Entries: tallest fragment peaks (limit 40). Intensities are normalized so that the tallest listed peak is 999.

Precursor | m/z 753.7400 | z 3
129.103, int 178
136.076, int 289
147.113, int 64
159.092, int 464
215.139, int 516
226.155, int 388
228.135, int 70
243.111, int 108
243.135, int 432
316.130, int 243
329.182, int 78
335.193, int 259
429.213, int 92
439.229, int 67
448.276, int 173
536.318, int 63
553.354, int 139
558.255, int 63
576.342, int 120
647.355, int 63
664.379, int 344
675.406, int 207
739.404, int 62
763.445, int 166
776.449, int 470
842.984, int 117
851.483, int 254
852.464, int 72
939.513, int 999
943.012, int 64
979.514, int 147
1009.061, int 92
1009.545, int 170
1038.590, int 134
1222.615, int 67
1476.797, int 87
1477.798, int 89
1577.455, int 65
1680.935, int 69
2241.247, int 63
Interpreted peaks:
mz,ion
147.113,y1
335.193,y3
448.276,y4
576.342,y5
675.406,y6
776.449,y7
939.513,y8
1038.590,y9
1476.797,y13
851.483,y15^2+
243.135,b2
429.213,b3
558.255,b4
979.514,b8
129.103,y1-H2O
159.092,y3-H2O^2+
215.139,a2
226.155,int. PK
228.135,int. QV
243.111,int. NQ
316.130,int. EW
329.182,int. TVQ
439.229,int. PVNQ
536.318,int. PKPVN
664.379,int. PKPVNQ
136.076,immonium Y
1477.798,y13 iso1
Peptide matches: {"LEWEPKPVNQVYTVQISTK": "99%"}
Mods: none; Precursor error: +1.5 ppm; Bonds covered: 13 of 18; Source protein: Tissue factor (F3, P13726); Protein positions: 55-73; Species: Homo sapiens; Stretches of unproven order: L1-E2, P5-K6, P7-V8, N9-Q10, S17-T18

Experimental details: Source organism: Homo sapiens. Fragmentation type: HCD.